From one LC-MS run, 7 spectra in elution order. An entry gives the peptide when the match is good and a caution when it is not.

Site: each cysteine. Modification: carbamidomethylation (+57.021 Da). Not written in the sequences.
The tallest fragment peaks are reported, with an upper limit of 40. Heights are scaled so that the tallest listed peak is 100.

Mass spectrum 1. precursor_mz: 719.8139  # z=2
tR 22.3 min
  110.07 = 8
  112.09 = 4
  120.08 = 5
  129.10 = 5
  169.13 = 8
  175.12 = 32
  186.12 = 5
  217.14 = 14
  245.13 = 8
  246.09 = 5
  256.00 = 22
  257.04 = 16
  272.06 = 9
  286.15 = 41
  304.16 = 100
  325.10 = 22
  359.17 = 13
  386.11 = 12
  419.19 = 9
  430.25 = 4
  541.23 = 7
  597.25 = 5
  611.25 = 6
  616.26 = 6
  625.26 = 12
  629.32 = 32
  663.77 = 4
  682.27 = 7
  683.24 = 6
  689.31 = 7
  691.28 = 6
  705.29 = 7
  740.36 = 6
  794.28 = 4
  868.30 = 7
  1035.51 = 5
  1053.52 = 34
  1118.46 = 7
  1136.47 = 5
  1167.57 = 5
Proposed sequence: IMNVIGEPIDER + an iron(III) ion in place of three protons (+52.911 Da) (site open) - fairly high, 90%
Protein match: ATP synthase F(1) complex catalytic subunit beta, mitochondrial (Atp5f1b, P56480)
Position in protein: 144-155
Protein's organism: Mus musculus
Measured neutral mass: 1437.613 Da
What each peak is: 112.09 imm R-NH3, 175.12 y1+, 217.14 a2+, 245.13 b2+, 246.09 int MN, 286.15 y2-H2O+, 304.16 y2+, 359.17 b3+, 419.19 y3+, 629.32 y5+, 868.30 y7+

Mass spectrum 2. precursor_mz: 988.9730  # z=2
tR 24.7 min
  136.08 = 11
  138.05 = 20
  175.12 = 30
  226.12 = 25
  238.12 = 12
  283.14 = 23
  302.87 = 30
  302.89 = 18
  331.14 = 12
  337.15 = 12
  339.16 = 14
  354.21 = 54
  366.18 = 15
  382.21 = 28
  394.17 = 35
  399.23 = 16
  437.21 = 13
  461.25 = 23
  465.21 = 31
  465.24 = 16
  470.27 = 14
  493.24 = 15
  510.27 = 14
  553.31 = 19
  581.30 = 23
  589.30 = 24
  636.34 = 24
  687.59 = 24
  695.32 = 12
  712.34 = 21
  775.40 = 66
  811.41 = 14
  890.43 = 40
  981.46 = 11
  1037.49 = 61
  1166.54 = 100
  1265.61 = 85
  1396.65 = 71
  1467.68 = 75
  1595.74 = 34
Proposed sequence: unknown
Measured neutral mass: 1975.931 Da

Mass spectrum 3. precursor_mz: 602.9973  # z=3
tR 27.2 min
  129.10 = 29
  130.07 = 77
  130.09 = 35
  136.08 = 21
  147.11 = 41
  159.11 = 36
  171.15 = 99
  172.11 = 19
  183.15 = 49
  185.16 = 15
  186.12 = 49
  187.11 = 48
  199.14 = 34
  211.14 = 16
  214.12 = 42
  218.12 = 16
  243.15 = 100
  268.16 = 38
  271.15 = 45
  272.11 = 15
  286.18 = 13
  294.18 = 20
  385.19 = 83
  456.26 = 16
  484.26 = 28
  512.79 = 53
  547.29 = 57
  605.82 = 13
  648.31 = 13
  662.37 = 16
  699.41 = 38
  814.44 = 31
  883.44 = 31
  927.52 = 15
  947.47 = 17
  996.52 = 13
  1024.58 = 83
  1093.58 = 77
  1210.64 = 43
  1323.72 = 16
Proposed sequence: [+26.0157]-IMNVIGEPIDERGPIK - fairly high, 85%
Modifications: an acetaldehyde adduct on the N-terminus
Monoisotopic mass: 1805.9710 Da
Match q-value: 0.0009
Protein match: ATP synthase F(1) complex catalytic subunit beta, mitochondrial (Atp5f1b, P56480)
Position in protein: 144-159
Protein's organism: Mus musculus
Measured neutral mass: 1805.970 Da
What each peak is: 129.10 y1-H2O+, 130.09 y1-NH3+, 147.11 y1+, 183.15 int PI-CO, 186.12 int NV-CO, 211.14 int PI, 214.12 int NV, 243.15 a2+, 268.16 int GPI, 271.15 b2+, 385.19 b3+, 456.26 a4+, 484.26 b4+, 512.79 y9++, 605.82 y11++, 662.37 y12++, 699.41 y6+, 814.44 y7+, 927.52 y8+, 1024.58 y9+, 1210.64 y11+, 1323.72 y12+

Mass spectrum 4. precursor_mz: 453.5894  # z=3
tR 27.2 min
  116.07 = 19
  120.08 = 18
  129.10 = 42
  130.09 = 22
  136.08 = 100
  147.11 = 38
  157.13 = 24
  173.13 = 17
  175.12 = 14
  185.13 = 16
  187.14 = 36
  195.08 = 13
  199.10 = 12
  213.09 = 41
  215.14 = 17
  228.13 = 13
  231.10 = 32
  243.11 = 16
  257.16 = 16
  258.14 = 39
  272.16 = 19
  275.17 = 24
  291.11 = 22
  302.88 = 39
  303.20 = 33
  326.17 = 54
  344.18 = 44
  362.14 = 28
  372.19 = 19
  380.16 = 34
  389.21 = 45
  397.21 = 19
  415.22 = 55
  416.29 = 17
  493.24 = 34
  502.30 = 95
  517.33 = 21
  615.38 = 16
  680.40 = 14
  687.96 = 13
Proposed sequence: [+42.0106]-TSIAIDTIINQK - fairly high, 90%
Modifications: acetylation on the N-terminus
Monoisotopic mass: 1357.7453 Da
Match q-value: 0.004
Protein match: ATP synthase F(1) complex subunit alpha, mitochondrial (Atp5f1a, Q03265)
Position in protein: 219-230
Protein's organism: Mus musculus
Measured neutral mass: 1357.746 Da
What each peak is: 116.07 a1+, 129.10 y1-H2O+, 130.09 y1-NH3+, 147.11 y1+, 157.13 int IA-CO, 185.13 int IA, 187.14 int TI-CO, 213.09 b2-H2O+, 215.14 int TI, 228.13 int IN, 231.10 b2+, 243.11 int NQ, 257.16 y2-H2O+, 258.14 y2-NH3+, 272.16 int SIA, 275.17 y2+, 326.17 b3-H2O+, 344.18 b3+, 372.19 y3-NH3+, 389.21 y3+, 397.21 b4-H2O+, 415.22 b4+, 502.30 y4+, 615.38 y5+

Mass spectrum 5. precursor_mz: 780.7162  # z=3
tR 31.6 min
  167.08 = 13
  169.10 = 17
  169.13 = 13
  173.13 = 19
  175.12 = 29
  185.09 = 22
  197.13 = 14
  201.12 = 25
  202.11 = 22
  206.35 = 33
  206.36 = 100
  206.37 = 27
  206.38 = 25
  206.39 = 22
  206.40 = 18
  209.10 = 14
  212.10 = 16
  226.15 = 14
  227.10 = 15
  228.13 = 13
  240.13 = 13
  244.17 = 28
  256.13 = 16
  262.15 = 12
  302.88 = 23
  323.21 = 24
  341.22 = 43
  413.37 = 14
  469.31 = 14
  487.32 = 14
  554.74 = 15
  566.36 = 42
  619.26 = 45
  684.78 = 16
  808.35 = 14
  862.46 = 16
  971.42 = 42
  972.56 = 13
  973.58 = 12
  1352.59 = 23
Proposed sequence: TREGNDLYHEMIESGVINLK with a sodium ion in place of a proton (+21.982 Da); the site is not settled - low, 40%
Measured neutral mass: 2339.127 Da
What each peak is: 244.17 y4++, 341.22 int INL, 469.31 y4-H2O+, 487.32 y4+, 554.74 b9++, 619.26 b10++, 684.78 b11++, 808.35 b7+, 971.42 b8+

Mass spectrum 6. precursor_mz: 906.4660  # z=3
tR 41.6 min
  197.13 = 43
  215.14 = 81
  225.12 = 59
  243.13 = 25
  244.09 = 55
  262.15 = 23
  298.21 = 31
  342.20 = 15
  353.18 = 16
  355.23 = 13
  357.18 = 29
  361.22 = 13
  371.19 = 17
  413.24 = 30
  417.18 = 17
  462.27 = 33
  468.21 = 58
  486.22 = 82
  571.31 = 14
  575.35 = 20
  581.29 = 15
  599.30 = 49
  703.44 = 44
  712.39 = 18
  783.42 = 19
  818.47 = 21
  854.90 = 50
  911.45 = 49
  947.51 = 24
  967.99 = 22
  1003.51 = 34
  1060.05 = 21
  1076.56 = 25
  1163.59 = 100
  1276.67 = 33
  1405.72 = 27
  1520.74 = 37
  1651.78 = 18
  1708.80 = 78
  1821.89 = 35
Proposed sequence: [+42.0106]-SLQDIIAILGMDELSEEDKLTVSR - fairly high, 85%
Modifications: acetylation on the N-terminus
Monoisotopic mass: 2716.3841 Da
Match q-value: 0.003
Protein match: ATP synthase F(1) complex catalytic subunit beta, mitochondrial (Atp5f1b, P56480)
Position in protein: 433-456
Protein's organism: Mus musculus
Measured neutral mass: 2716.376 Da
What each peak is: 215.14 a2+, 225.12 b2-H2O+, 243.13 b2+, 244.09 int QD, 262.15 y2+, 298.21 int IIA, 342.20 int DII, 353.18 b3-H2O+, 355.23 int AILG, 357.18 int LQD, 361.22 y3+, 371.19 b3+, 413.24 int DIIA, 417.18 int LGMD, 462.27 y4+, 468.21 b4-H2O+, 486.22 b4+, 571.31 a5+, 575.35 y5+, 581.29 b5-H2O+, 599.30 b5+, 703.44 y6+, 712.39 b6+, 783.42 b7+, 818.47 y7+, 854.90 y15++, 911.45 y16++, 947.51 y8+, 967.99 y17++, 1003.51 y18++, 1060.05 y19++, 1076.56 y9+, 1163.59 y10+, 1276.67 y11+, 1405.72 y12+, 1520.74 y13+, 1651.78 y14+, 1708.80 y15+, 1821.89 y16+

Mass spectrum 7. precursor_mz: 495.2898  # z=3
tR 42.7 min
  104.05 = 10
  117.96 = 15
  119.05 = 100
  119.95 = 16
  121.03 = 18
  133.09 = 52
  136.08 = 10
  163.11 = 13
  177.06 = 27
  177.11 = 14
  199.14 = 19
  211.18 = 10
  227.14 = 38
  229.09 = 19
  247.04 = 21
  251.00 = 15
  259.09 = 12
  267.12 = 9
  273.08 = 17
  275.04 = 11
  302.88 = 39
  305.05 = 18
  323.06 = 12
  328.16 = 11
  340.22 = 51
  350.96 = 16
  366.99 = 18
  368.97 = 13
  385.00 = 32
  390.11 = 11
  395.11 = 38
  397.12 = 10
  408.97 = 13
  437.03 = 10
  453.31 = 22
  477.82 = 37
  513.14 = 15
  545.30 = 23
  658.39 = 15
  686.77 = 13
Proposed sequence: [+26.0157]-TVLIMELINNVAK - low, 40%
Measured neutral mass: 1482.848 Da
What each peak is: 104.05 imm M, 199.14 a2+, 227.14 b2+, 328.16 int NNV, 340.22 b3+, 453.31 b4+, 545.30 y5+, 658.39 y6+

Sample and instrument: Species: Mus musculus. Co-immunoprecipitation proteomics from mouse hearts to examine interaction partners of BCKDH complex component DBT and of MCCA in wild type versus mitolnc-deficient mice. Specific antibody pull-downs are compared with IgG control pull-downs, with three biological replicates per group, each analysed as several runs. Sample details: genotype: wild type; treatment: IgG control pull-down. The protein sample was treated with trypsin for digestion. These are HCD spectra acquired on Q Exactive.